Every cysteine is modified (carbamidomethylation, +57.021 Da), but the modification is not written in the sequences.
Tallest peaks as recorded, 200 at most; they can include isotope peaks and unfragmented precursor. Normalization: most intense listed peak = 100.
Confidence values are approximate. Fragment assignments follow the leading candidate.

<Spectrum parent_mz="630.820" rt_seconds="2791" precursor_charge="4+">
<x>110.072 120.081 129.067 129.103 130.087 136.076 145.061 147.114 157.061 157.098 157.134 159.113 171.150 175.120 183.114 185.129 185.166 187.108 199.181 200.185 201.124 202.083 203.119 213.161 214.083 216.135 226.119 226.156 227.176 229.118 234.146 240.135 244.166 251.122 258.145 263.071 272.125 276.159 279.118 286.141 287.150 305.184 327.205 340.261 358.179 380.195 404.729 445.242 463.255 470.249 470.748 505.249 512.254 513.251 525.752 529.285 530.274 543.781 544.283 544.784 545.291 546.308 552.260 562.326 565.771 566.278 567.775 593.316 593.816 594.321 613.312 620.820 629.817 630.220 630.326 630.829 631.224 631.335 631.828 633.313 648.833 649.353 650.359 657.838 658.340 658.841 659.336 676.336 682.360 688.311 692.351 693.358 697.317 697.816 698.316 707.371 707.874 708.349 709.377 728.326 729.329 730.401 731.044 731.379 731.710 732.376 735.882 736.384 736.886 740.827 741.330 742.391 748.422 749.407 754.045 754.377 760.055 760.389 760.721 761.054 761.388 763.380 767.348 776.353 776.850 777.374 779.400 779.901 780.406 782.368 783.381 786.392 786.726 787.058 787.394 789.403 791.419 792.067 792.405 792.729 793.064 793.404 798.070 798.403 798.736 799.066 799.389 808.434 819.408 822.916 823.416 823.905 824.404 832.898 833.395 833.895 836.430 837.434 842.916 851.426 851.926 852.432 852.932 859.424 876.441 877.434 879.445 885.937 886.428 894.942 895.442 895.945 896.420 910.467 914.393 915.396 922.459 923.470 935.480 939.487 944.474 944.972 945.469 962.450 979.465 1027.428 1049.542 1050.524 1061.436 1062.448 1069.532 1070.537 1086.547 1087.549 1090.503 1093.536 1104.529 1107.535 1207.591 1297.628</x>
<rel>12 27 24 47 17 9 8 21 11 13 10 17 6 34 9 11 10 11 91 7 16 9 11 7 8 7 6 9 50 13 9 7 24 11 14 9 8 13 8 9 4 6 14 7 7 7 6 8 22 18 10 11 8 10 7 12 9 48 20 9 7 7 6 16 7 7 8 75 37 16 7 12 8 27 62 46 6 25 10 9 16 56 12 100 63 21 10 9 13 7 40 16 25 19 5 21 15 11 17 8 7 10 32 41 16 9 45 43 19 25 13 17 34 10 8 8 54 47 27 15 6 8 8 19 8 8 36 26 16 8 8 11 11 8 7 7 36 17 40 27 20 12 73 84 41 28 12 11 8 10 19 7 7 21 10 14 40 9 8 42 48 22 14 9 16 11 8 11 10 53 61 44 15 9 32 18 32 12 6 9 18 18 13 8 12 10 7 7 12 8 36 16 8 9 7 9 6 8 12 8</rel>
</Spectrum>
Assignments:
y10^2: 657.838
y21^3 isotope: 798.403
y9^2: 593.316
y21^3: 798.070
y10^2 isotope: 658.340
y16^2 isotope: 895.442
y20^3: 760.055
y16^2: 894.942
y8^2: 543.781
y15^2 isotope: 851.926
GV-CO internal: 129.103
y20^3 isotope: 760.389
y12^2: 735.882
y16^2 2nd isotope: 895.945
y12^2 isotope: 736.384
y15^2: 851.426
y21^3 2nd isotope: 798.736
y19^3 isotope: 731.379
y5-NH3: 692.351
y9^2 isotope: 593.816
y13^2: 779.400
y8-NH3: 1069.532
y6-NH3: 791.419
y1: 175.120
y19^3: 731.044
y7-NH3: 922.459
y21^3 3rd isotope: 799.066
immonium F: 120.081
y20^3 2nd isotope: 760.721
y13^2 isotope: 779.901
b2: 129.067
y15^2 2nd isotope: 852.432
y11^2: 707.371
y10^2 2nd isotope: 658.841
y8^2 isotope: 544.283
y12^2 2nd isotope: 736.886
y14^2 isotope: 823.416
y17^2: 944.474
y17^2 isotope: 944.972
y7^2: 470.249
y5: 709.377
VS-CO internal: 159.113
y5-NH3 isotope: 693.358
y19^3 2nd isotope: 731.710
y10-H2O^2: 648.833
y9^2 2nd isotope: 594.321
y13^2 2nd isotope: 780.406
y8-NH3 isotope: 1070.537
VE-CO internal: 201.124
b9: 876.441
y11^2 isotope: 707.874
y20^3 3rd isotope: 761.054
y15^2 3rd isotope: 852.932
y17^2 2nd isotope: 945.469
VE internal: 229.118
GV internal: 157.098
y4-NH3: 529.285
b19-NH3^2: 979.465
y7-NH3 isotope: 923.470
VS internal: 187.108
y16-H2O^2: 885.937
FM-CO internal: 251.122
y14^2: 822.916
y7^2 isotope: 470.748
NS internal: 202.083
y7: 939.487
immonium Y: 136.076
y19-NH3^2: 1087.549
b6: 633.313
GVE internal: 286.141
y8^2 2nd isotope: 544.784
b8: 819.408
y15-NH3^2: 842.916
y8: 1086.547
FM internal: 279.118
SG internal: 145.061
b12-NH3: 1090.503
b11^2: 525.752
b7-NH3^2: 358.179
y4: 546.308
y17-H2O^2: 935.480
y6^2: 404.729
Ranking:
1) GANSFRVSGSSGVEVFMVYNRTR, 0.99
PTMs: none | Explained intensity: 56% | Bonds covered: 18 of 22 | Species: Homo sapiens | Order taken from the database: G1-A2, F5-R6, N20-T22

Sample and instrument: This sample is of Homo sapiens origin. The proteins had been digested by trypsin. Fragmented using HCD.